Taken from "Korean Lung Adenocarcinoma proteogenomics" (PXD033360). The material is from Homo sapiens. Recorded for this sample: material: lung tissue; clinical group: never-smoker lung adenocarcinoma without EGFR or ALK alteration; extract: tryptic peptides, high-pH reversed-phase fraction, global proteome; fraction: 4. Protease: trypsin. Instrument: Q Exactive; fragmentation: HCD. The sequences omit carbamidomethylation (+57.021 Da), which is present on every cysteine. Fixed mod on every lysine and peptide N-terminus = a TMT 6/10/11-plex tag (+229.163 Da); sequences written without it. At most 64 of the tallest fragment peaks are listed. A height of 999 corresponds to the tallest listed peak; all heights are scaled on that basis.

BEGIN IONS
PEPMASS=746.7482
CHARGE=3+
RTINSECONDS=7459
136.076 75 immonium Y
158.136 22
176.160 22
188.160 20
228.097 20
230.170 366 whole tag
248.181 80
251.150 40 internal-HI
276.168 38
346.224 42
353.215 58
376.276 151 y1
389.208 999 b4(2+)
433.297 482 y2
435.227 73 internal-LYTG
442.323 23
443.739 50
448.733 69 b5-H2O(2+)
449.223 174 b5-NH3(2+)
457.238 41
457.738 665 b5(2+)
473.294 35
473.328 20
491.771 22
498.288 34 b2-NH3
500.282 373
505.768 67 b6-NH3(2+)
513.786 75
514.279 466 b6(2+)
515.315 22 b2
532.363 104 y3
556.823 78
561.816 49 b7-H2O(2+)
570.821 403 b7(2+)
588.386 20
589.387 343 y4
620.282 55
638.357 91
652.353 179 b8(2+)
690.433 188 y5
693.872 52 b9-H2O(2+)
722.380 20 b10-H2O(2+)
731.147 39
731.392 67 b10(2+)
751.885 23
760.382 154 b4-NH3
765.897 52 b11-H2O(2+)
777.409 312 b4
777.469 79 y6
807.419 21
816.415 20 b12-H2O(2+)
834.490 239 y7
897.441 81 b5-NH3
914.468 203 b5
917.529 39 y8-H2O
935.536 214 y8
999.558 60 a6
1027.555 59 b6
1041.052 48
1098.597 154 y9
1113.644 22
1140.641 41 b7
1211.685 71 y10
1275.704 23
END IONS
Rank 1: ERFDHILYTGSTGVGK
Certainty: firm
PTMs: only the fixed ones
Calculated monoisotopic mass: 2237.2210 Da
Error: +0.8 ppm
Share of listed intensity explained: 83%
Backbone bonds with an ion: 13 of 15
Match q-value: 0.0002
Precursor neutral mass: 2237.223 Da
Order not fixed by the main ion series: E1-R2, F3-D4